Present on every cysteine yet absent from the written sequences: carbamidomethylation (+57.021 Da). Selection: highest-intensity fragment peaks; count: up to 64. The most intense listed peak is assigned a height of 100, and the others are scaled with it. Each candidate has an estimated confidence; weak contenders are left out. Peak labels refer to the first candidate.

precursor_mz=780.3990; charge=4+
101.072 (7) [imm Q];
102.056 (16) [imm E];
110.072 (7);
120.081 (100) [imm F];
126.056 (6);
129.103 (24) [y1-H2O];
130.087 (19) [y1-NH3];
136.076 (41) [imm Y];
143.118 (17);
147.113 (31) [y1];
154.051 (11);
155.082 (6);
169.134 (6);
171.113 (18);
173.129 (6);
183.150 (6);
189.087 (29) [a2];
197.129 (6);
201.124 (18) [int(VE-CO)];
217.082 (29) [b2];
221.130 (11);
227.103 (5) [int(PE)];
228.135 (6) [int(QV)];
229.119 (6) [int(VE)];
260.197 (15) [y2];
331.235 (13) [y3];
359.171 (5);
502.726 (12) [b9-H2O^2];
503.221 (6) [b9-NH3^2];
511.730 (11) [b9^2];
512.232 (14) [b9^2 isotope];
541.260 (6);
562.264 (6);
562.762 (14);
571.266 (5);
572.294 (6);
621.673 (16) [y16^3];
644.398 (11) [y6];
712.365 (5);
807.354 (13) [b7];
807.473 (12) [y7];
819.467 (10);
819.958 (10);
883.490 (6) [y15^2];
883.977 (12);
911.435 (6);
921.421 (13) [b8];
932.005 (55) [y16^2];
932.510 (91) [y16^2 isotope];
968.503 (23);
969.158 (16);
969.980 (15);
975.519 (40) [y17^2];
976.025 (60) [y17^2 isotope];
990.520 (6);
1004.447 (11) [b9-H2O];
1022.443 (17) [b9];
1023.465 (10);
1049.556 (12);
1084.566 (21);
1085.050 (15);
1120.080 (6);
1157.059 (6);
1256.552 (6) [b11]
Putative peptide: SEYDRGVNTFSPEGRLFQVEYAIEAIK
Probability: 90%
PTMs: none
Explained intensity: 71%
Species: Homo sapiens
Residues whose order the peaks leave open: S1-E2, Y3-V7, E13-E20, A22-E24

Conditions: In terms of species, the sample is from Homo sapiens. Sample details: method: Q Exactive, LC-MS/MS. Cleaved with trypsin. Which fragmentation method? HCD.